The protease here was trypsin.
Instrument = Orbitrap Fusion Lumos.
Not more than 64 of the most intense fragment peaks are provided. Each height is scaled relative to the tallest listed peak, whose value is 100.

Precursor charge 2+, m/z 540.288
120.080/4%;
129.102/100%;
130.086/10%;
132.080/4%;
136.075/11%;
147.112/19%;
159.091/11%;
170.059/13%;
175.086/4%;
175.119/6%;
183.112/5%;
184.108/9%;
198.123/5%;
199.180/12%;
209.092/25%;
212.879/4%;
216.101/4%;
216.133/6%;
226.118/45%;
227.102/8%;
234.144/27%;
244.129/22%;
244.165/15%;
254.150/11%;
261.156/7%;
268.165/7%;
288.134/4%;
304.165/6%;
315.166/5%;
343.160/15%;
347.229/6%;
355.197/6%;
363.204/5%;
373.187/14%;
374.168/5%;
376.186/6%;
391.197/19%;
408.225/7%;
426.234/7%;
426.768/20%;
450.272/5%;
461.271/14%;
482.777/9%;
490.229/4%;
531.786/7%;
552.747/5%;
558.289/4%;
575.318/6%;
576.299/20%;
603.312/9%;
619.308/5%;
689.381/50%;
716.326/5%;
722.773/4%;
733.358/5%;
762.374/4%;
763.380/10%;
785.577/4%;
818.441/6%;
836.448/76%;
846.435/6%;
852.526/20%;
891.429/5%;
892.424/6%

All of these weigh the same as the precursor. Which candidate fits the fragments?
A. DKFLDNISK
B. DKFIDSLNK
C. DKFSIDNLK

A, namely DKFLDNISK.

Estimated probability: 99%
Peak assignments:
- 129.10: y1-H2O
- 836.45: y7
- 689.38: y6
- 226.12: b2-H2O
- 234.14: y2
- 244.13: b2
- 576.30: y5
- 147.11: y1
- 391.20: b3
- 343.16: int. LDN
- 461.27: y4
- 373.19: b3-H2O
- 130.09: y1-NH3
- 482.78: y8^2
- 227.10: b2-NH3
- 347.23: y3
- 818.44: y7-H2O
- 846.44: b7
- 376.19: int. FLD
- 216.13: a2
- 619.31: b5
- 363.20: a3
- 374.17: b3-NH3
- 315.17: int. NIS
- 716.33: b6-NH3
- 558.29: y5-H2O
- 120.08: imm(F)
- 490.23: int. FLDN